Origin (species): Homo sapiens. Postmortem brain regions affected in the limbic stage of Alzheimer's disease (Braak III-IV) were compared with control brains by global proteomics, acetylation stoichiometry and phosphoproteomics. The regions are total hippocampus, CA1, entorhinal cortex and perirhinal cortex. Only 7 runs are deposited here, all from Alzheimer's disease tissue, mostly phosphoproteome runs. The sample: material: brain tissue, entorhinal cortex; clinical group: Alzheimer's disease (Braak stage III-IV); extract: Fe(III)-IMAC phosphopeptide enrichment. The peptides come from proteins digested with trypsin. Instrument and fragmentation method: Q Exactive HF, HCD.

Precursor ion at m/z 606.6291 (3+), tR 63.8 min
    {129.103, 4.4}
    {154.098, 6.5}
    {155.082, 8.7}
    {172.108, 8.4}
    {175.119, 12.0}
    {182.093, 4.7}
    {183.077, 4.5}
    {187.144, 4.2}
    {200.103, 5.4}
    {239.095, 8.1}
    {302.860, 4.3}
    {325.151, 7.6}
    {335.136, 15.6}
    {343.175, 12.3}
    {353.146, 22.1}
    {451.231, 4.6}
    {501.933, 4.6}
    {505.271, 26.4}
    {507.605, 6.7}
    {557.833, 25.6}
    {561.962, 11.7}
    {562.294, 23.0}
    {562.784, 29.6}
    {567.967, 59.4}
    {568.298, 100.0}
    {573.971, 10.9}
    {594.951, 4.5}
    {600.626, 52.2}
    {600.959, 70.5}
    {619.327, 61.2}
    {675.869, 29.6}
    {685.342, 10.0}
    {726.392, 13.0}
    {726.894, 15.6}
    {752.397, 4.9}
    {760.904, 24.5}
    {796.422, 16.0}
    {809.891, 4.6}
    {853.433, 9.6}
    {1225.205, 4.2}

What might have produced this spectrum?
QAS[+79.9663]TLIDRPAPHFER (almost certain, 98%)

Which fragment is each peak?
172.108,a2
175.119,y1
182.093,b2-H2O
183.077,b2-NH3
200.103,b2
343.175,y5++
451.231,y3
505.271,y8++
562.784,y9++
573.971,parent-H3PO4+++
600.626,parent-H2O+++
600.959,parent-NH3+++
619.327,y10++
675.869,y11++
685.342,y5
726.392,y12++
726.894,y12++ isotope
760.904,y13-H3PO4++
796.422,y14-H3PO4++
809.891,y13++
853.433,y7